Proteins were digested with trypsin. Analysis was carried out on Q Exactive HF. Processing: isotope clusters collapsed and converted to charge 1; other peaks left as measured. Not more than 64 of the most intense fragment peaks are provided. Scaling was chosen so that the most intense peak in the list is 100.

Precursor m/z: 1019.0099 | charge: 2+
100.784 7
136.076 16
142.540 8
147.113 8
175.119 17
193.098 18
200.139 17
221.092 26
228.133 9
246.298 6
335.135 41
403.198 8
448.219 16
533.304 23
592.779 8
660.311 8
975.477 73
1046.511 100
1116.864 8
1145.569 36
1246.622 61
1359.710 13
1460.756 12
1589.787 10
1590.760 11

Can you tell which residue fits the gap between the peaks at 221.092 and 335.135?
The gap equals 114.043 and corresponds to asparagine (N), which has a residue mass of 114.043.

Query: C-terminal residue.
Arginine (R).

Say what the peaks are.
Imm-Y 136.08
y1 175.12
a2 193.10
internal NI-CO 200.14
b2 221.09
internal NI 228.13
b3 335.14
b4 448.22
y5 533.30
y9 975.48
y10 1046.51
y11 1145.57
y12 1246.62
y13 1359.71
y14 1460.76
y15 1589.79

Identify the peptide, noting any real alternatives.
* GYNIETLTVAPTEDASLSR, probability 99%

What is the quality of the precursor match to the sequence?
Against the calculated m/z of 1019.0104, the error is -0.5 ppm.

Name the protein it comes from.
Acetolactate synthase small subunit (ilvH, Q0KCU3), residues 27 to 45.